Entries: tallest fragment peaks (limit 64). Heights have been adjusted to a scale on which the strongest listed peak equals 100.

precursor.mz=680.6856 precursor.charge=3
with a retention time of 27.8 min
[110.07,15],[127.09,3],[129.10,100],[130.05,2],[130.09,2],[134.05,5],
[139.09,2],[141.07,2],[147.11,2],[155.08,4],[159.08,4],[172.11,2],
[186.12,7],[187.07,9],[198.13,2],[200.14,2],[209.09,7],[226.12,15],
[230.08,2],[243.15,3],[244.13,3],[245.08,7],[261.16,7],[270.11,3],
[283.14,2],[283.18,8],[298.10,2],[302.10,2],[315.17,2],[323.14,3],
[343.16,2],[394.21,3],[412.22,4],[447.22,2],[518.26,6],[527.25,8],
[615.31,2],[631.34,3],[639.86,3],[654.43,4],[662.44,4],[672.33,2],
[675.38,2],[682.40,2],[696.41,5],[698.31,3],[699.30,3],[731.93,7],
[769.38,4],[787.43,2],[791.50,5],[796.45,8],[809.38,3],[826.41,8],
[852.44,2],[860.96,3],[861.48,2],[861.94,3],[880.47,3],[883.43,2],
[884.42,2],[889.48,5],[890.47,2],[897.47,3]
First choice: VTRVVVHKETELAEEGED, very likely
Chemical formula: C86H142N24O33
Error: +8.7 ppm
Matched intensity: 21%
From protein: Band 4.1-like protein 2 (EPB41L2, O43491)
Protein's organism: Homo sapiens
Peaks accounted for:
[110.07,15] <imm. H>,[127.09,3] <unknown>,[129.10,100] <unknown>,[130.05,2] <unknown>,[130.09,2] <unknown>,[134.05,5] <y1>,
[139.09,2] <unknown>,[141.07,2] <unknown>,[147.11,2] <unknown>,[155.08,4] <unknown>,[159.08,4] <unknown>,[172.11,2] <unknown>,
[186.12,7] <unknown>,[187.07,9] <unknown>,[198.13,2] <unknown>,[200.14,2] <unknown>,[209.09,7] <unknown>,[226.12,15] <unknown>,
[230.08,2] <unknown>,[243.15,3] <unknown>,[244.13,3] <unknown>,[245.08,7] <y2-H2O>,[261.16,7] <unknown>,[270.11,3] <unknown>,
[283.14,2] <unknown>,[283.18,8] <unknown>,[298.10,2] <unknown>,[302.10,2] <y3-H2O>,[315.17,2] <unknown>,[323.14,3] <unknown>,
[343.16,2] <unknown>,[394.21,3] <unknown>,[412.22,4] <unknown>,[447.22,2] <unknown>,[518.26,6] <unknown>,[527.25,8] <unknown>,
[615.31,2] <unknown>,[631.34,3] <b11-NH3(2+)>,[639.86,3] <b11(2+)>,[654.43,4] <b6>,[662.44,4] <unknown>,[672.33,2] <unknown>,
[675.38,2] <unknown>,[682.40,2] <unknown>,[696.41,5] <b12(2+)>,[698.31,3] <unknown>,[699.30,3] <unknown>,[731.93,7] <b13(2+)>,
[769.38,4] <unknown>,[787.43,2] <unknown>,[791.50,5] <unknown>,[796.45,8] <b14(2+)>,[809.38,3] <unknown>,[826.41,8] <unknown>,
[852.44,2] <b15-NH3(2+)>,[860.96,3] <b15(2+)>,[861.48,2] <unknown>,[861.94,3] <unknown>,[880.47,3] <b16-H2O(2+)>,[883.43,2] <unknown>,
[884.42,2] <unknown>,[889.48,5] <b16(2+)>,[890.47,2] <unknown>,[897.47,3] <unknown>

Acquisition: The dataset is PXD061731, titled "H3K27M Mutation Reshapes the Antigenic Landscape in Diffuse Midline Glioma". Organism of origin: Homo sapiens. The study asks how the H3K27M histone mutation shapes HLA class I peptide presentation in paediatric diffuse midline glioma. Patient-derived H3K27M-mutant cell lines and isogenic lines with the mutant allele knocked out were profiled by immunopeptidomics, basal and after IFN-gamma stimulation. This subset holds the untreated BT245 parental and knockout samples, each as two acetonitrile fraction pools. Experimental condition: strain: BT245; material: cells; genotype: H3K27M knockout (mutant H3F3A allele disrupted); health: diffuse midline glioma, H3K27-altered; treatment: untreated; medium: tumour stem medium; extract: HLA class I immunoprecipitation (W6/32). Was there a digestion step? No, the peptides were measured without protease treatment. Data were collected with HCD fragmentation on Orbitrap Exploris 480.